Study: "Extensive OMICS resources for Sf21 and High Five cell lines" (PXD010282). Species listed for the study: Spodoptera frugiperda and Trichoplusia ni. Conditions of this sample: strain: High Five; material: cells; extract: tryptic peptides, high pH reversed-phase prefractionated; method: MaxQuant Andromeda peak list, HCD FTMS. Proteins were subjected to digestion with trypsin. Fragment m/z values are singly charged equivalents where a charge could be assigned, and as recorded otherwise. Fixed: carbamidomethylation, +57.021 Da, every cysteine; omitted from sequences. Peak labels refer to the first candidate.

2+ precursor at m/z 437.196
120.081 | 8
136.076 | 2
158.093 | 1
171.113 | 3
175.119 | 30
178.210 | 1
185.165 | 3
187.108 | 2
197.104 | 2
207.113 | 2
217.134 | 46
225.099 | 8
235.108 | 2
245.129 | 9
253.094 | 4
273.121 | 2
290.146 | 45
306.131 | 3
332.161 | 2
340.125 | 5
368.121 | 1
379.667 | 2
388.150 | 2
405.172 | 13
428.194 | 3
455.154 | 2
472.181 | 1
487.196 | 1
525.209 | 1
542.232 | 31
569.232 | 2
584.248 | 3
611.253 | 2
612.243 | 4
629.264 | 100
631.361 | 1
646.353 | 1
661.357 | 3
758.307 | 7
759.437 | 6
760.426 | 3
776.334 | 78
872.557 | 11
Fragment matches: 175.12 (y1); 290.15 (y2); 405.17 (y3); 542.23 (y4); 629.26 (y5); 776.33 (y6); 245.13 (b2); 332.16 (b3); 584.25 (b5); 158.09 (y1-NH3); 273.12 (y2-NH3); 388.15 (y3-NH3); 525.21 (y4-NH3); 611.25 (y5-H2O); 612.24 (y5-NH3); 306.13 (y5-H2O 2+); 379.67 (y6-H2O 2+); 217.13 (a2); 428.19 (parent-H2O 2+); 197.10 (int. SH-CO); 207.11 (int. FS-CO); 225.10 (int. SH); 235.11 (int. FS); 253.09 (int. HD); 340.13 (int. SHD); 368.12 (int. HDD); 455.15 (int. SHDD); 487.20 (int. FSHD); 120.08 (imm(F))
Match: PFSHDDR
Reliability: 0.99
Other candidates: none close
Chemical formula: C37H52N12O13; Theoretical neutral mass: 872.3777 Da; Matched intensity: 90%; Neutral mass: 872.377 Da; Peptide ends: one end was not made by the enzyme